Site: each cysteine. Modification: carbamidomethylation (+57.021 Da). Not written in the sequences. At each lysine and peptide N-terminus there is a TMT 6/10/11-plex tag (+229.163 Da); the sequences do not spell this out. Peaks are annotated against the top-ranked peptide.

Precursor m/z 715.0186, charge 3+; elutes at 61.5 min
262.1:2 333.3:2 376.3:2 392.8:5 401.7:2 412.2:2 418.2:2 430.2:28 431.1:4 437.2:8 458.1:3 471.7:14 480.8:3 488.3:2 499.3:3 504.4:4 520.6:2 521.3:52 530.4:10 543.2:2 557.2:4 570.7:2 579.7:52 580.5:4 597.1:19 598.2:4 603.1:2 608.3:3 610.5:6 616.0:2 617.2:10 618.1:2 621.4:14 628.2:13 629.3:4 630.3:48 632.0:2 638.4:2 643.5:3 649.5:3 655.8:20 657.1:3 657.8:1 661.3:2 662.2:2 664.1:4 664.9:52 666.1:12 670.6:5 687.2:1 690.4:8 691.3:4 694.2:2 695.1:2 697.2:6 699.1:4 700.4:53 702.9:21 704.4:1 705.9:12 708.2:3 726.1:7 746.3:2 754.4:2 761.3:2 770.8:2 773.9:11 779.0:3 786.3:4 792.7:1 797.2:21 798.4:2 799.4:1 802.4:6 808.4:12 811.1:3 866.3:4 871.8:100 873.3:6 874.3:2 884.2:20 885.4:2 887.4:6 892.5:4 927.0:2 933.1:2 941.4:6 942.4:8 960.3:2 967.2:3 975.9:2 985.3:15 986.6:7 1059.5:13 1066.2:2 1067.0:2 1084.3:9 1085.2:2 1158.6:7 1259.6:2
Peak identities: {"262.1": "y2+", "430.2": "y4+", "597.1": "y5+", "726.1": "y6+", "797.2": "y7+", "884.2": "y8+", "985.3": "y9+", "1084.3": "y10+", "418.2": "b2+", "802.4": "b6+", "873.3": "b7+", "1059.5": "b9+", "530.4": "b9++", "1158.6": "b10+", "579.7": "b10++", "1259.6": "b11+", "630.3": "b11++", "773.9": "b14++", "941.4": "b17++", "499.3": "y5-H3PO4+", "628.2": "y6-H3PO4+", "708.2": "y6-H2O+", "786.3": "y8-H3PO4+", "866.3": "y8-H2O+", "942.4": "b8-H2O+", "521.3": "b9-H2O++", "621.4": "b11-H2O++", "664.9": "b12-H2O++", "700.4": "b13-H2O++", "808.4": "b15-H3PO4++", "892.5": "b17-H3PO4++", "431.1": "y4+ iso1", "629.3": "y6-H3PO4+ iso1", "798.4": "y7+ iso1", "874.3": "b7+ iso1", "885.4": "y8+ iso1", "1085.2": "y10+ iso1"}
Peptide candidates:
* STPTSVASVVTSAES[Phospho]PASR	0.99
PTMs: phosphorylation on S15
Molecular formula: C83[13C]4H149N23[15N]O36P
Backbone bonds with an ion: 11 of 18
Protein match: Transcriptional repressor p66-alpha (GATAD2A, Q86YP4)
Position in protein: 326-344
Species: Homo sapiens
Neutral mass: 2142.034 Da
Order not shown by the fragments: S1-T2, P3-V6, S8-V9, P16-A17, S18-R19

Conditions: Sample from Homo sapiens. The sample: strain: HEK293T; material: cells; extract: phosphopeptide enrichment (Fe-NTA); fraction: 4. For digestion, trypsin was used. Setup: Orbitrap Fusion Lumos, CID. Expect fragment mass errors of up to 0.5 m/z.